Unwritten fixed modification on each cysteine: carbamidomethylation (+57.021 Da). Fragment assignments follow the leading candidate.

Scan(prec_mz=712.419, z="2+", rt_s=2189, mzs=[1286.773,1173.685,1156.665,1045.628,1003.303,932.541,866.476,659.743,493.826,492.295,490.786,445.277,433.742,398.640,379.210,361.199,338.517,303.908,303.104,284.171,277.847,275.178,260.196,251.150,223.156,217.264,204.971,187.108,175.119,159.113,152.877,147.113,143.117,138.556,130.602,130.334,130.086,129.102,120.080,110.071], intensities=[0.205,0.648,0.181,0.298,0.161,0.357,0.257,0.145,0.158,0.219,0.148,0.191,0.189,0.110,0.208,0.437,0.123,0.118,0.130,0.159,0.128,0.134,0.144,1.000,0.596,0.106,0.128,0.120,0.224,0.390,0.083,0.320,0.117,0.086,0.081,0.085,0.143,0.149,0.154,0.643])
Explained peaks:
110.071  immonium H
129.102  y1-H2O
130.086  y1-NH3
147.113  y1
223.156  a2
251.150  b2
260.196  y2
361.199  b3-H2O
379.210  b3
433.742  b8^2
445.277  y4
492.295  b4
866.476  b8
932.541  y9
1045.628  y10
1156.665  y11-NH3
1173.685  y11
1286.773  y12
Ranking:
1. HLQLTTTAINALK (confidence 0.99)
Modifications: none
Elemental formula: C63H110N18O19
Calculated mass: 1422.8195 Da
Share of listed intensity explained: 67%

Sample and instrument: Organism(s): Prevotella intermedia ATCC 25611 = DSM 20706. Experimental condition: strain: ATCC 25611; medium: brain-heart infusion and tryptic soy broth with hemin, vitamin K and cysteine; time: 24 h growth. The enzyme used for digestion was trypsin. Recorded on Orbitrap Fusion Lumos.